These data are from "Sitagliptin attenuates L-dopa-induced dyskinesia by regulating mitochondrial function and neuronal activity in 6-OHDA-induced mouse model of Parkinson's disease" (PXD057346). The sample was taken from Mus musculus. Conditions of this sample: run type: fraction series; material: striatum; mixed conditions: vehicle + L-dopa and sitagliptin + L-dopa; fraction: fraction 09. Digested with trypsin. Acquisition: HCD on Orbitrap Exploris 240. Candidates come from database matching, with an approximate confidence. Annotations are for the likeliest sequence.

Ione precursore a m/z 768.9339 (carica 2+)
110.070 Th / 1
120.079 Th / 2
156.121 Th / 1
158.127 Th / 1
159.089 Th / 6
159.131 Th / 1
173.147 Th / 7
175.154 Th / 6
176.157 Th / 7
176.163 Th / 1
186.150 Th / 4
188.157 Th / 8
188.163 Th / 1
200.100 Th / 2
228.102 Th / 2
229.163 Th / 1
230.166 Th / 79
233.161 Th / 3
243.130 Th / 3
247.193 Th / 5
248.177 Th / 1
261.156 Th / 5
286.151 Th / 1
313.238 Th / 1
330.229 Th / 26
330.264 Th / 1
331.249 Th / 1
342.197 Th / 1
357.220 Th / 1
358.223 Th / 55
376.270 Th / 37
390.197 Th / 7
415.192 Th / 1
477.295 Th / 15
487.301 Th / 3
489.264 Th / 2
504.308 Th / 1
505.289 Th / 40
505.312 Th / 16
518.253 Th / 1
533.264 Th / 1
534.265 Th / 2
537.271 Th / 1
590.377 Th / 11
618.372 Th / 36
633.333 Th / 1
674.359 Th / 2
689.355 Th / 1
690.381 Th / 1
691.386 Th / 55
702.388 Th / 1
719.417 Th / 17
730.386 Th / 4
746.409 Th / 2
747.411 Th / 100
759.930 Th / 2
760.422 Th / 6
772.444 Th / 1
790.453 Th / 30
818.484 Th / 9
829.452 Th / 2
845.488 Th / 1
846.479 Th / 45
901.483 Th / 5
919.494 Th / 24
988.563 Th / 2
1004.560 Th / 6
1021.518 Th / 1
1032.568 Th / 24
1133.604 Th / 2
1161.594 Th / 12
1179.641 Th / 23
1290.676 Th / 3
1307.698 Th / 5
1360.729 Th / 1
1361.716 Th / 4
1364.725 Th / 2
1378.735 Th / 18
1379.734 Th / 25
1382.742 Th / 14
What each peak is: {"120.079": "F immonium", "159.089": "W immonium", "230.166": "cleaved tag", "233.161": "int FL-CO", "243.130": "int LE", "261.156": "int FL", "286.151": "int VW", "330.229": "a1", "342.197": "int LEV", "358.223": "b1", "376.270": "y1", "390.197": "int FLE", "415.192": "int EVW", "477.295": "a2", "487.301": "y2-H2O", "489.264": "int FLEV", "505.289": "b2", "505.312": "y2", "590.377": "a3", "618.372": "b3", "674.359": "y3-NH3", "691.386": "y3", "719.417": "a4", "730.386": "b4-NH3", "747.411": "b4", "759.930": "p-H2O++", "760.422": "p-NH3++", "772.444": "y4-H2O", "790.453": "y4", "818.484": "a5", "829.452": "b5-NH3", "846.479": "b5", "901.483": "y5-H2O", "919.494": "y5", "1133.604": "a7", "1161.594": "b7", "1179.641": "y7"}
Proposed sequence: (+229.16)-QFLEVWEK(+229.16) (0.99)
Mods: a TMT 6/10/11-plex tag on the N-terminus and a TMT 6/10/11-plex tag on K8; Elemental formula: C68[13C]8H115N13[15N]2O18; Monoisotopic mass: 1535.8754 Da; Mass error: -14.4 ppm; Intensity explained: 80%; Bond coverage: 7 of 7; Protein's organism: Mus musculus; Measured neutral mass: 1535.853 Da; Stretches of unproven order: none